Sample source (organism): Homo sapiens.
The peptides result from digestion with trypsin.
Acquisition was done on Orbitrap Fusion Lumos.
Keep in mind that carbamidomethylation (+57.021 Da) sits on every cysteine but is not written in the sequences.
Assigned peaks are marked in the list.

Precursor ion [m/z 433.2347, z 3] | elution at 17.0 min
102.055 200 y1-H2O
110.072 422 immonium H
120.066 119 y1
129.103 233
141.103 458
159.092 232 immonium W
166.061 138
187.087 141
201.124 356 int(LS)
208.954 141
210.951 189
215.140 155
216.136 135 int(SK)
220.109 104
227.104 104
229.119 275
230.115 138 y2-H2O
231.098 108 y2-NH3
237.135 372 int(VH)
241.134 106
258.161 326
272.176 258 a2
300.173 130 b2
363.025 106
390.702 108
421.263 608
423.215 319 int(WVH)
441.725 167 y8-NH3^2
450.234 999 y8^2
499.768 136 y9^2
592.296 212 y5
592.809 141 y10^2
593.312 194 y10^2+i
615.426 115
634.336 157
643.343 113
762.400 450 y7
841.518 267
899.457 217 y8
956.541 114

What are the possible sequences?
LWVHGLSKEQT (almost certain)

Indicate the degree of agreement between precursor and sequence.
The expected m/z is 433.2348, making the error -0.3 ppm.

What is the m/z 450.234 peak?
For m/z 450.234, the assignment is y8^2: the last 8 residues (HGLSKEQT), charge 2+.

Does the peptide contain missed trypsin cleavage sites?
Cleavage did not occur after K8; the total is 1.

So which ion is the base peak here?
It is y8^2 at m/z 450.234: the last 8 residues (HGLSKEQT), charge 2+.